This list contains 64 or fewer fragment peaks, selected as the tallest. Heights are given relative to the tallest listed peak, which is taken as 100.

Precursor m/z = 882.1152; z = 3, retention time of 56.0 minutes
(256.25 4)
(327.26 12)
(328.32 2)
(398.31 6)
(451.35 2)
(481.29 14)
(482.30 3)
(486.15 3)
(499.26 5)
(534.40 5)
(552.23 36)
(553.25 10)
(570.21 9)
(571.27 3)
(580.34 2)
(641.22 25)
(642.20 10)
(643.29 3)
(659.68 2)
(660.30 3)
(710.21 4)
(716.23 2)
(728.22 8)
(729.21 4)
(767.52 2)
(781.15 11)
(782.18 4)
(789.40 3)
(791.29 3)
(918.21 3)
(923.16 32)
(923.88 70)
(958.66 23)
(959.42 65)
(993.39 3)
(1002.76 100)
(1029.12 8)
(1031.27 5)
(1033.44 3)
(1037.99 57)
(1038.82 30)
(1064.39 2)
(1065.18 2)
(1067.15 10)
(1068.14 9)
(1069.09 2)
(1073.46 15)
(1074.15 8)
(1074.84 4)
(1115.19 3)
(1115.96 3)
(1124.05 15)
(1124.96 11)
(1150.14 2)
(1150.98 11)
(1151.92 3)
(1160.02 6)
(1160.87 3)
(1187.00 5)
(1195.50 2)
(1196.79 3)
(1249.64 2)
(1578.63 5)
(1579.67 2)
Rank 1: [+42.0106]-AAAAATAASAPQQLSDEELFSQLRR
Confidence: 0.90
Could also be: none found
Calculated mass: 2643.3253 Da | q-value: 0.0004 | From protein: Inner nuclear membrane protein Man1 (Lemd3, A0A8I6GK62) | Residues: 2-26 | Precursor neutral mass: 2643.324 Da | Order taken from the database: A1-A3, P11-R25
Peak annotations:
b3 256.25
b4 327.26
b5 398.31
b6-H2O 481.29
b6-H2O iso1 482.30
b6 499.26
b7-H2O 552.23
b7-H2O iso1 553.25
b7 570.21
b7 iso1 571.27
b8 641.22
b8 iso1 642.20
b9 728.22
b9 iso1 729.21
b10-H2O 781.15
b10-H2O iso1 782.18
y6-NH3 789.40
y15 2+ 923.88
y16 2+ 959.42
y17 2+ 1002.76
y18 2+ 1037.99
y19 2+ 1073.46
y20 2+ 1124.05
y21-NH3 2+ or y21-H2O 2+ 1150.98
b17-H2O 1578.63

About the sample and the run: The sample was prepared from Rattus rattus. Sample details: material: INS-1E insulinoma cells; strain: INS-1E. Cleavage enzyme: trypsin. Instrument and fragmentation method: LTQ Orbitrap Velos, CID. Fragment m/z values are accurate only to about 0.5.